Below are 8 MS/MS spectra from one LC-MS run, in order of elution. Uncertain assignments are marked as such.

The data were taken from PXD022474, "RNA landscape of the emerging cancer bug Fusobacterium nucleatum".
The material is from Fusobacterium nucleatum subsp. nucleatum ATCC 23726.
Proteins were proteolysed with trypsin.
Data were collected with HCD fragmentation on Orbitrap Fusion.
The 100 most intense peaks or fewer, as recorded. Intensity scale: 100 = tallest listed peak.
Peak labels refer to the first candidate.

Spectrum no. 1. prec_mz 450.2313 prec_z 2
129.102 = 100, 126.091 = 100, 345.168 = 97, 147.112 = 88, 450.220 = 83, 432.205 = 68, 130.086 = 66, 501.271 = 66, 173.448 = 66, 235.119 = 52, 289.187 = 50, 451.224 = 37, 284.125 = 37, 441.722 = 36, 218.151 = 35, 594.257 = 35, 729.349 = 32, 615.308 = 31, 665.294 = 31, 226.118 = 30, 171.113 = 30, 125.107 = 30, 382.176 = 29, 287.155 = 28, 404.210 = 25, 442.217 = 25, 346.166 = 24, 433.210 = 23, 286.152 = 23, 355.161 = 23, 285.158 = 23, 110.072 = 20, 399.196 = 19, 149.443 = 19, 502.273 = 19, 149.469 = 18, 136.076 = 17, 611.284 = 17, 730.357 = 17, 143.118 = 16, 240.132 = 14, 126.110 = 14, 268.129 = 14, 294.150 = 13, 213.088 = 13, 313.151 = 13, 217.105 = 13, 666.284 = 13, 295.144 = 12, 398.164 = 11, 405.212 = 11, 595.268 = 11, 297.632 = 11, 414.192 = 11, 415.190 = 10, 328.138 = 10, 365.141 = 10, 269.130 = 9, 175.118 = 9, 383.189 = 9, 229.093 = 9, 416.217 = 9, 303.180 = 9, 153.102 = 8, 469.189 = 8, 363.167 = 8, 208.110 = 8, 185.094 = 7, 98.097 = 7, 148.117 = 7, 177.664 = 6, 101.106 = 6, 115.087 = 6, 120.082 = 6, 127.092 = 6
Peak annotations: 101.106 (immonium K); 129.102 (y1-H2O); 130.086 (y1-NH3); 143.118 (a1); 147.112 (y1); 148.117 (y1 iso1); 171.113 (b1); 218.151 (y2); 268.129 (b2-NH3); 284.125 (PDA internal); 285.158 (b2); 289.187 (y3); 297.632 (b5-NH3++); 355.161 (PDAA internal); 382.176 (b3-NH3); 398.164 (NPDA internal); 399.196 (b3); 404.210 (y4); 405.212 (y4 iso1); 441.722 (precursor-NH3++); 501.271 (y5); 502.273 (y5 iso1); 594.257 (b5-NH3); 611.284 (b5); 615.308 (y6); 665.294 (b6-NH3); 729.349 (y7); 730.357 (y7 iso1)
Best candidate: [Acetyl]-KNNPDAAK (prob. 0.90)

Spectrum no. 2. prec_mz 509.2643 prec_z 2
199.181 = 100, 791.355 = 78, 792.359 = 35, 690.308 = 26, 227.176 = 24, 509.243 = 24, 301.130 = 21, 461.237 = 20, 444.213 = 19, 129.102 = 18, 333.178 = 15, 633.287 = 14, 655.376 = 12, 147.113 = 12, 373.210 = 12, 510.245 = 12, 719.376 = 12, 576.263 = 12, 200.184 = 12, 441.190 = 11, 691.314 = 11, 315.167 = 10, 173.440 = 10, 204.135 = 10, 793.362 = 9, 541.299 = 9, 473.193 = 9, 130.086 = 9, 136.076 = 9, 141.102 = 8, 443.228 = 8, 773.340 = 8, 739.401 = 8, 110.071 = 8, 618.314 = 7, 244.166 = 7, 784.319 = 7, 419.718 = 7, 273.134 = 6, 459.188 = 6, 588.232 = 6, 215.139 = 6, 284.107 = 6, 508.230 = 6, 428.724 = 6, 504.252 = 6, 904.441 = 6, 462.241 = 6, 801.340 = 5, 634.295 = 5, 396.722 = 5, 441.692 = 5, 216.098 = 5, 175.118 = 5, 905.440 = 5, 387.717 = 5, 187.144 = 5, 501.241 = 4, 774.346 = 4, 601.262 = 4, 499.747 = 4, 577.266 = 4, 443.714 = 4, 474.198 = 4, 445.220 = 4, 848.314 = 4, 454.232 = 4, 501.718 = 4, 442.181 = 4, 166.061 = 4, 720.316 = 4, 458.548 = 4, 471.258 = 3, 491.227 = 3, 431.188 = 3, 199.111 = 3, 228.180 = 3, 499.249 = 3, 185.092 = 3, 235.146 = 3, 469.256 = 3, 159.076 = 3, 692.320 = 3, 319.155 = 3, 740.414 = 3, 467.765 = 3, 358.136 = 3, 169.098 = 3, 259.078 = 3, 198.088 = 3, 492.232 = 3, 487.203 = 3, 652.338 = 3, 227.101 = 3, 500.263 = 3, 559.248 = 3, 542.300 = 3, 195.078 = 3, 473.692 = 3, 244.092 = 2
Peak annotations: 129.102 (y1-H2O); 130.086 (y1-NH3); 147.113 (y1); 159.076 (TG internal); 187.144 (IT-CO internal); 198.088 (TGG-H2O internal); 199.181 (a2); 200.184 (a2 iso1); 204.135 (y2); 215.139 (IT internal); 216.098 (TGG internal); 227.176 (b2); 228.180 (b2 iso1); 244.092 (N[Deamidated]Q internal); 315.167 (y3-H2O); 333.178 (y3); 358.136 (GGN[Deamidated]Q internal); 443.228 (y4-H2O); 443.714 (y9-H2O++); 444.213 (y4-NH3); 445.220 (y4-NH3 iso1); 461.237 (y4); 462.241 (y4 iso1); 500.263 (precursor-H2O++); 576.263 (y5); 577.266 (y5 iso1); 633.287 (y6); 634.295 (y6 iso1); 690.308 (y7); 691.314 (y7 iso1); 692.320 (y7 iso2); 773.340 (y8-H2O); 774.346 (y8-H2O iso1); 791.355 (y8); 792.359 (y8 iso1); 793.362 (y8 iso2); 904.441 (y9); 905.440 (y9 iso1)
Best candidate: IITGGN[Deamidated]QEGK (prob. 0.99)

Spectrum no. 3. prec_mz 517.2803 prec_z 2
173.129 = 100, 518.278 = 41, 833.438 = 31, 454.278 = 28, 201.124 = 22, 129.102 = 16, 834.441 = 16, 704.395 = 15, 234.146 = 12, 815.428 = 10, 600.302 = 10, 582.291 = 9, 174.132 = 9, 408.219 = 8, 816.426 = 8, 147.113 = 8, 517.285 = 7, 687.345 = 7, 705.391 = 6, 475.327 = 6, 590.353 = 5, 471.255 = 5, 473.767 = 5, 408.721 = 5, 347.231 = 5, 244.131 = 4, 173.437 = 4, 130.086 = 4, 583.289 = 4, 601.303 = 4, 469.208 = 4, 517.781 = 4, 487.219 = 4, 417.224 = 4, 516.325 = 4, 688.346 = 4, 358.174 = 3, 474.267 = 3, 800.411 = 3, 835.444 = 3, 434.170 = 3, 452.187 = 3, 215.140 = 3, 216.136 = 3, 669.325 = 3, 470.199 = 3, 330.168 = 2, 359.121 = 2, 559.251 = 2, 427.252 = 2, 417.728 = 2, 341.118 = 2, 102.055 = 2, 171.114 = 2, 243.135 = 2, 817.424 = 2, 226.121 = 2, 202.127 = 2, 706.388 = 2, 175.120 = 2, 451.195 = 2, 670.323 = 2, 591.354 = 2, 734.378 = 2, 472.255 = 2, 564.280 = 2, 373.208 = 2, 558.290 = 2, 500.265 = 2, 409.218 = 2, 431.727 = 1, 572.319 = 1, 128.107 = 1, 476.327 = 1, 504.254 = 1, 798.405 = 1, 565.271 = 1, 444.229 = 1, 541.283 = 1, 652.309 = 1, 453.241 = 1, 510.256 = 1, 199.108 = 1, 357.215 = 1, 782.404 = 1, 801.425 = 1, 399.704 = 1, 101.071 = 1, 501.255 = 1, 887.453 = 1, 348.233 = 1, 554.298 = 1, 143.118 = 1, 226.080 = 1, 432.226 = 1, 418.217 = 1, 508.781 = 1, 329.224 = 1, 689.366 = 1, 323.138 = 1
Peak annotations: 102.055 (immonium E); 129.102 (y1-H2O); 130.086 (y1-NH3); 147.113 (y1); 173.129 (a2); 174.132 (a2 iso1); 201.124 (b2); 202.127 (b2 iso1); 215.140 (LE-CO internal); 216.136 (y2-H2O); 234.146 (y2); 243.135 (LE internal); 244.131 (DK internal); 329.224 (y3-H2O); 330.168 (b3); 347.231 (y3); 348.233 (y3 iso1); 357.215 (DKI internal); 358.174 (NDK internal); 359.121 (END internal); 408.219 (y7-H2O++); 408.721 (y7-H2O++ iso1); 417.224 (y7++); 417.728 (y7++ iso1); 444.229 (b8++); 471.255 (NDKI internal); 472.255 (NDKI internal iso1); 473.767 (y8++); 474.267 (y8++ iso1); 475.327 (y4); 476.327 (y4 iso1); 487.219 (ENDK internal); 517.285 (precursor++); 517.781 (precursor++ iso1); 590.353 (y5); 591.354 (y5 iso1); 669.325 (b6-H2O); 670.323 (b6-H2O iso1); 704.395 (y6); 782.404 (b7-H2O); 800.411 (b7); 815.428 (y7-H2O); 816.426 (y7-H2O iso1); 817.424 (y7-H2O iso2); 833.438 (y7); 834.441 (y7 iso1); 835.444 (y7 iso2); 887.453 (b8)
Best candidate: SLENDKISK (prob. 0.99)

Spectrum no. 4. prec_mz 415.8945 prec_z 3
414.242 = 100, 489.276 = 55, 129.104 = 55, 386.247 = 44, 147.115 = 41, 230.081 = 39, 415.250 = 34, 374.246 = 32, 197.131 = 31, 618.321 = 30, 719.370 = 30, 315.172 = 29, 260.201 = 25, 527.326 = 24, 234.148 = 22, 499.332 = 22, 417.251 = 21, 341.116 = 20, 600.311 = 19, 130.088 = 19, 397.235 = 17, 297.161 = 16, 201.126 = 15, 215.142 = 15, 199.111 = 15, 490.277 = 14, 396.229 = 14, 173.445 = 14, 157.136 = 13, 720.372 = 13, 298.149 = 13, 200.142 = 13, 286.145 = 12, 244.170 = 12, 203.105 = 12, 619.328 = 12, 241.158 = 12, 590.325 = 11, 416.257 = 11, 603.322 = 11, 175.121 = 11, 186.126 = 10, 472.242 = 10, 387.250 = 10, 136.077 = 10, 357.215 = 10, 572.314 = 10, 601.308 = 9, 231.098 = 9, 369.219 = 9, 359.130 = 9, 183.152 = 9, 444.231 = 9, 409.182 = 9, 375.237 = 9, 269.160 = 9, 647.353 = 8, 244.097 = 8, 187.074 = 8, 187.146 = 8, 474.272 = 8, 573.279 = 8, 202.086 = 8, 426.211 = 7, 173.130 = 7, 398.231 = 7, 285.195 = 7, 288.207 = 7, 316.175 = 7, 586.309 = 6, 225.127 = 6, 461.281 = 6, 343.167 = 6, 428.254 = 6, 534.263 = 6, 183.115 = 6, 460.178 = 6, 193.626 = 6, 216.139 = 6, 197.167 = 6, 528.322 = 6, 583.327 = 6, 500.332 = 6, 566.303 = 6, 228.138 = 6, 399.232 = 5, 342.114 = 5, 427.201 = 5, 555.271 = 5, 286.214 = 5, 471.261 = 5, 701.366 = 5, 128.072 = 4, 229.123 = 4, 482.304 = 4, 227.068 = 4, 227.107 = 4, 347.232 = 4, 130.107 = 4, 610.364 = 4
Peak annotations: 129.104 (y1-H2O); 130.088 (y1-NH3); 130.107 (y1-H2O iso1); 147.115 (y1); 186.126 (b2); 199.111 (b4-NH3++); 260.201 (y2); 286.145 (GEV internal); 297.161 (b3-H2O); 298.149 (b3-NH3); 315.172 (b3); 316.175 (b3 iso1); 343.167 (N[Deamidated]NI internal); 357.215 (y3-NH3); 374.246 (y3); 386.247 (a4); 387.250 (a4 iso1); 396.229 (b4-H2O); 399.232 (GEVI internal); 414.242 (b4); 415.250 (b4 iso1); 416.257 (b4 iso2); 460.178 (TEN[Deamidated]N internal); 471.261 (y4-H2O); 489.276 (y4); 490.277 (y4 iso1); 499.332 (a5); 500.332 (a5 iso1); 527.326 (b5); 600.311 (y5-H2O); 610.364 (b6-H2O); 618.321 (y5); 619.328 (y5 iso1); 719.370 (y6); 720.372 (y6 iso1)
Best candidate: KGEVITEN[Deamidated]NIK (prob. 0.95); or KGEVITENN[Deamidated]IK (prob. 0.05)

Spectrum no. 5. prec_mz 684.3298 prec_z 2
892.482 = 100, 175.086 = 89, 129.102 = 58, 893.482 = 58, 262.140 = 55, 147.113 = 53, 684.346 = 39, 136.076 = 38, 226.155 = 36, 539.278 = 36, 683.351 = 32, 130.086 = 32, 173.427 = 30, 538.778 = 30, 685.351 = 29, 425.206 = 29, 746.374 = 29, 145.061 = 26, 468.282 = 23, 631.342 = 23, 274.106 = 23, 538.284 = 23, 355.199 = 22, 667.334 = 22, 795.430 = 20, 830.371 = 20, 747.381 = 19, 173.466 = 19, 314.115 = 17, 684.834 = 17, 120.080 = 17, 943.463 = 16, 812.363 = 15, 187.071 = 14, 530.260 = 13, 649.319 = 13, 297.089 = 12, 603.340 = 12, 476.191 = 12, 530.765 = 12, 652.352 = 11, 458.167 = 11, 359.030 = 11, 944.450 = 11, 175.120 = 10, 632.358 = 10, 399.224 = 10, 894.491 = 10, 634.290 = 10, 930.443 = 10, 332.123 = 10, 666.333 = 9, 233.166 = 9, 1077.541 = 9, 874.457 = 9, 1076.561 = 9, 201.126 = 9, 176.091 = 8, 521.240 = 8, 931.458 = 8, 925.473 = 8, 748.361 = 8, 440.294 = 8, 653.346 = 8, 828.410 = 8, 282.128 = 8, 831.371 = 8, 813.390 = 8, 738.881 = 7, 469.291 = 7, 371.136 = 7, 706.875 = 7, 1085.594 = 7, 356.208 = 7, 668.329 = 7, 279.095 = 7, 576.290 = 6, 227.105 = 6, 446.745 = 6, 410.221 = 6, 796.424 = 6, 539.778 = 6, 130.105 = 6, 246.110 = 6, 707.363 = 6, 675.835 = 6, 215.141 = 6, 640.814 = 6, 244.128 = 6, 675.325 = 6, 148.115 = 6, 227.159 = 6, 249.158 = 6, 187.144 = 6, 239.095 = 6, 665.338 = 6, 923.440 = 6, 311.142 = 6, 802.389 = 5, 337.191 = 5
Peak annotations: 129.102 (y1-H2O); 130.086 (y1-NH3); 130.105 (y1-H2O iso1); 136.076 (immonium Y); 145.061 (b2); 147.113 (y1); 148.115 (y1 iso1); 187.071 (GE internal); 226.155 (PK internal); 227.159 (PK internal iso1); 244.128 (y2-H2O); 246.110 (a3); 262.140 (y2); 274.106 (b3); 314.115 (EW[Oxidation]-H2O internal); 332.123 (EW[Oxidation] internal); 337.191 (PKE-H2O internal); 355.199 (PKE internal); 425.206 (y3); 446.745 (y7++); 458.167 (b4-H2O); 468.282 (PKEI internal); 538.284 (y4); 538.778 (y8-H2O++); 539.278 (y8-H2O++ iso1); 539.778 (y8-H2O++ iso2); 640.814 (y10++); 649.319 (y5-H2O); 667.334 (y5); 675.325 (precursor-H2O++); 746.374 (PKEIYD internal); 747.381 (PKEIYD internal iso1); 795.430 (y6); 812.363 (b7-H2O); 830.371 (b7); 831.371 (b7 iso1); 892.482 (y7); 893.482 (y7 iso1); 894.491 (y7 iso2); 943.463 (b8); 1077.541 (y8-NH3)
Best candidate: SGEW[Oxidation]PKEIYDK (prob. 0.75)

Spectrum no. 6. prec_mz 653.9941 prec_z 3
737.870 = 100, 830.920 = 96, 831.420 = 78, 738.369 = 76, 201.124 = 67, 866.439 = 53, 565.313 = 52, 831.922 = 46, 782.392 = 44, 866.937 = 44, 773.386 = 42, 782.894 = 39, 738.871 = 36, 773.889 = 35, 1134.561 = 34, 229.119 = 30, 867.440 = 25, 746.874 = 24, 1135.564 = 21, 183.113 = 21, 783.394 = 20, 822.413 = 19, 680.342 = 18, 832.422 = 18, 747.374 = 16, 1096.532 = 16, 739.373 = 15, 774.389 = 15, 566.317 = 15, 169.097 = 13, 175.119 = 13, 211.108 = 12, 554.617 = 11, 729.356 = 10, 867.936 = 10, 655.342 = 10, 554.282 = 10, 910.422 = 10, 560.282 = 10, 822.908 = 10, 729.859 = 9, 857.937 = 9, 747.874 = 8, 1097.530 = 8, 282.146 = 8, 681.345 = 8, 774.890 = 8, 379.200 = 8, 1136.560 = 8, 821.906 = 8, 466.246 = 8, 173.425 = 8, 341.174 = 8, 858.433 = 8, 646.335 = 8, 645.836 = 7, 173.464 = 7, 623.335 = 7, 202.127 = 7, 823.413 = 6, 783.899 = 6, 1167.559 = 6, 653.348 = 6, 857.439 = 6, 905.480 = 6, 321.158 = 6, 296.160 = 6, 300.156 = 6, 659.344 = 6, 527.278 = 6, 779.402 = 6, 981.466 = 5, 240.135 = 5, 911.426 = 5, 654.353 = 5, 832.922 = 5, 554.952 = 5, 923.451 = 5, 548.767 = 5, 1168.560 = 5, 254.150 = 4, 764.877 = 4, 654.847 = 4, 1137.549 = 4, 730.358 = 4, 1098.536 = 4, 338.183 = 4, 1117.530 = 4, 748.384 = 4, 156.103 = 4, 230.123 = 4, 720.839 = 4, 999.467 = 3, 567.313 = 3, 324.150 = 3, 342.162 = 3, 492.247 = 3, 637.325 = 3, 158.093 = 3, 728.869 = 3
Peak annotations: 158.093 (y1-NH3); 169.097 (AP internal); 175.119 (y1); 201.124 (a2); 202.127 (a2 iso1); 211.108 (b2-H2O); 229.119 (b2); 230.123 (b2 iso1); 240.135 (APA internal); 282.146 (b3-H2O); 300.156 (b3); 321.158 (y2-NH3); 338.183 (y2); 379.200 (b4-H2O); 466.246 (y3); 527.278 (PAW[Oxidation]R internal); 554.282 (y14+++); 554.617 (y14+++ iso1); 554.952 (y14+++ iso2); 565.313 (y4); 566.317 (y4 iso1); 637.325 (y11-NH3++); 645.836 (y11++); 646.335 (y11++ iso1); 680.342 (y5); 681.345 (y5 iso1); 737.870 (y12-H2O++); 738.369 (PAW[Oxidation]RPN internal); 739.373 (PAW[Oxidation]RPN internal iso1); 746.874 (y12++); 747.374 (y12++ iso1); 747.874 (y12++ iso2); 773.386 (y13-H2O++); 773.889 (y13-H2O++ iso1); 774.389 (y13-H2O++ iso2); 774.890 (y13-H2O++ iso3); 779.402 (y6); 782.392 (y13++); 782.894 (y13++ iso1); 783.394 (y13++ iso2); 783.899 (y13++ iso3); 821.906 (y14-H2O++); 822.413 (y14-NH3++); 822.908 (y14-NH3++ iso1); 823.413 (y14-NH3++ iso2); 830.920 (y14++); 831.420 (y14++ iso1); 831.922 (y14++ iso2); 832.422 (y14++ iso3); 857.439 (y15-H2O++); 857.937 (y15-NH3++); 858.433 (y15-NH3++ iso1); 866.439 (y7); 867.440 (y7 iso1); 905.480 (b8-H2O); 923.451 (y8); 1117.530 (y10-NH3); 1134.561 (y10); 1135.564 (y10 iso1); 1136.560 (y10 iso2)
Best candidate: EVAPAW[Oxidation]RPNGSVDVQYR (prob. 0.90)

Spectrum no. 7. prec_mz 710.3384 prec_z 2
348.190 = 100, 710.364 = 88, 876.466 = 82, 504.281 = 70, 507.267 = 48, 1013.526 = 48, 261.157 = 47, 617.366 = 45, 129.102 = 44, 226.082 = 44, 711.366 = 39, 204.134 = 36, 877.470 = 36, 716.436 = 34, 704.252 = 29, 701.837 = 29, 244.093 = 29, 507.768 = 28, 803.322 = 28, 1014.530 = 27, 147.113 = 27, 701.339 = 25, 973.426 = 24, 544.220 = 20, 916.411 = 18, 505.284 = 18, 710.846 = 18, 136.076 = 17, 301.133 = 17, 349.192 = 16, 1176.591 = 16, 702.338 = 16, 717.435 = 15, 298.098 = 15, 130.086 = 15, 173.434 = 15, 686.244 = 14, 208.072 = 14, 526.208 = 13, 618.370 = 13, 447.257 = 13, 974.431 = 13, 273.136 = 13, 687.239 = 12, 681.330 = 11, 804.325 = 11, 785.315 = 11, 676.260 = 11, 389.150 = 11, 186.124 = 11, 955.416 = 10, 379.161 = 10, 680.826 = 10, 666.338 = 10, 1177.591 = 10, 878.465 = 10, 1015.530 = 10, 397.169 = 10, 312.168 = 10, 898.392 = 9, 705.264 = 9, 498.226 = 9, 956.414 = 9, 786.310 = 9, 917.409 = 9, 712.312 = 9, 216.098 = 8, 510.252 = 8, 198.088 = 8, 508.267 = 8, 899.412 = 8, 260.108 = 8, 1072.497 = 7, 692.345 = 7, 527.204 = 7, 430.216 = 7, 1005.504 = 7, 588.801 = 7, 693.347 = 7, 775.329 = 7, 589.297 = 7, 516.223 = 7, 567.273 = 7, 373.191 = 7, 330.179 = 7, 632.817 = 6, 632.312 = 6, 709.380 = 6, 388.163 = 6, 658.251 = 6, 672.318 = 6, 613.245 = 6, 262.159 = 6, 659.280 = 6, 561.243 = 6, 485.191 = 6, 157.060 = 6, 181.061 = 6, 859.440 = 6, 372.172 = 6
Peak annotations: 129.102 (y1-H2O); 130.086 (y1-NH3); 136.076 (immonium Y); 147.113 (y1); 157.060 (b1); 186.124 (y2-H2O); 204.134 (y2); 216.098 (a2); 226.082 (b2-H2O); 244.093 (b2); 260.108 (C[Carbamidomethyl]V internal); 261.157 (y3); 262.159 (y3 iso1); 273.136 (YH-CO internal); 298.098 (HC[Carbamidomethyl] internal); 301.133 (YH internal); 330.179 (y4-H2O); 348.190 (y4); 349.192 (y4 iso1); 373.191 (C[Carbamidomethyl]VI internal); 379.161 (a3); 388.163 (SYH internal); 389.150 (b3-H2O); 397.169 (HC[Carbamidomethyl]V internal); 430.216 (y9-NH3++); 447.257 (y5); 504.281 (y6); 505.284 (y6 iso1); 507.267 (y10++); 507.768 (y10++ iso1); 508.267 (y10++ iso2); 510.252 (HC[Carbamidomethyl]VI internal); 516.223 (a4); 526.208 (b4-H2O); 544.220 (b4); 588.801 (y11++); 617.366 (y7); 618.370 (y7 iso1); 632.312 (y12++); 632.817 (y12++ iso1); 676.260 (a5); 686.244 (b5-H2O); 701.339 (precursor-H2O++); 701.837 (precursor-NH3++); 702.338 (precursor-NH3++ iso1); 704.252 (b5); 716.436 (y8); 717.435 (y8 iso1); 775.329 (a6); 785.315 (b6-H2O); 803.322 (b6); 804.325 (b6 iso1); 859.440 (y9-NH3); 876.466 (y9); 877.470 (y9 iso1); 878.465 (y9 iso2); 898.392 (b7-H2O); 916.411 (b7); 917.409 (b7 iso1); 955.416 (b8-H2O); 956.414 (b8-H2O iso1); 973.426 (b8); 974.431 (b8 iso1); 1013.526 (y10); 1014.530 (y10 iso1); 1015.530 (y10 iso2); 1072.497 (b9); 1176.591 (y11); 1177.591 (y11 iso1)
Best candidate: [Acetyl]-NSYHC[Carbamidomethyl]VIGVSGGK (prob. 0.90)

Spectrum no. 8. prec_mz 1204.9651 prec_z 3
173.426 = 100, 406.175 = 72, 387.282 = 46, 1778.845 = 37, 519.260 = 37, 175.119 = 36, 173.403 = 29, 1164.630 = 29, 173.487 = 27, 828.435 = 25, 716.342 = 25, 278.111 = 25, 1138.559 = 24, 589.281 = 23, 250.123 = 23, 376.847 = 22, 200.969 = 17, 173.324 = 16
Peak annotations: 175.119 (y1); 250.123 (a2); 278.111 (b2); 406.175 (b3); 519.260 (b4); 1164.630 (y10)
Best candidate: NYQLLTLKPM[Oxidation]IFAANVAEDDLATGNKYVDLVR selected as M+1 (prob. 0.55)